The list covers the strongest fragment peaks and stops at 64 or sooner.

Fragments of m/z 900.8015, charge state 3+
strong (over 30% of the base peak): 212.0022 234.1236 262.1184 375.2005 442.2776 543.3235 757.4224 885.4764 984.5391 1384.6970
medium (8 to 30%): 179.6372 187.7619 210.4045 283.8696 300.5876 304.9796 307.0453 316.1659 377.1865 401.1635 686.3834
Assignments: 234.1236 a2, 262.1184 b2, 316.1659 int. PFA, 375.2005 b3, 401.1635 int. LGDD, 442.2776 y4, 543.3235 y5, 686.3834 y6, 757.4224 y7, 885.4764 y8, 984.5391 y9, 1384.6970 y13
Best match: NFIGDEPFAVLLGDDIVQAE[Methyl]TPGLR [weak]

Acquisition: The analysed material came from Bacillus subtilis subsp. subtilis str. 168. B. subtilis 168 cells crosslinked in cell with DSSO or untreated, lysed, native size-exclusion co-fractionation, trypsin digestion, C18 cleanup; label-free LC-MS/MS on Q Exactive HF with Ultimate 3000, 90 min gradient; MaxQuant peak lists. Enzyme used for proteolysis: trypsin.